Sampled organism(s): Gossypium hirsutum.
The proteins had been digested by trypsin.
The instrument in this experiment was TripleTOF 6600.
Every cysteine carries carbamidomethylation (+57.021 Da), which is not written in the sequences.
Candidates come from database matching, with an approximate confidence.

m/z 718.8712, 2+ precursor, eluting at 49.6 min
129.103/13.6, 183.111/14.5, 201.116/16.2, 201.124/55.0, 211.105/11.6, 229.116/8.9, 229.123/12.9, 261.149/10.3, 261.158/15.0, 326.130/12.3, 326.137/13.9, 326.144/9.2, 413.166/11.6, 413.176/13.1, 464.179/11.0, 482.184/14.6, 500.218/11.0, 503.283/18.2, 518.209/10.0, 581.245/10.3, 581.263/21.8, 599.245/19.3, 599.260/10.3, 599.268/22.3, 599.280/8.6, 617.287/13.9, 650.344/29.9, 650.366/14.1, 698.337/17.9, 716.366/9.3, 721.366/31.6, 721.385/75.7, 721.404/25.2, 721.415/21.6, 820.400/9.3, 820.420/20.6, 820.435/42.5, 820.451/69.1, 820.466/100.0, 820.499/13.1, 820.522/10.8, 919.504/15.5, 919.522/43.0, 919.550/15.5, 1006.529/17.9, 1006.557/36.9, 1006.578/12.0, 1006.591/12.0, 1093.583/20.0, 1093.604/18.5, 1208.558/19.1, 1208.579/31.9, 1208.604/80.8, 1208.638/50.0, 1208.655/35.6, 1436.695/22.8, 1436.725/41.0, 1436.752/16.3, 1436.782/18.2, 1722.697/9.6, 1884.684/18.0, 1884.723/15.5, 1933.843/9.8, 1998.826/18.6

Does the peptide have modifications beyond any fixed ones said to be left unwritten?
Modifications to report: none.

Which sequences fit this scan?
1) EVDSSVVAFEINK | 99%

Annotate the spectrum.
{"261.158": "y2", "503.283": "y4", "650.344": "y5", "721.385": "y6", "820.451": "y7", "919.522": "y8", "1006.557": "y9", "1093.583": "y10", "1208.604": "y11", "229.116": "b2", "518.209": "b5", "617.287": "b6", "129.103": "y1-H2O", "211.105": "b2-H2O", "326.137": "b3-H2O", "413.166": "b4-H2O", "599.268": "b6-H2O", "698.337": "b7-H2O", "201.124": "a2", "1436.725": "p"}

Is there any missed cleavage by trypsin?
None present.

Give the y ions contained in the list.
y2, y4, y5, y6, y7, y8, y9, y10 and y11.

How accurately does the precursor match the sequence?
From the calculated m/z, 718.8670, an error of +5.8 ppm follows.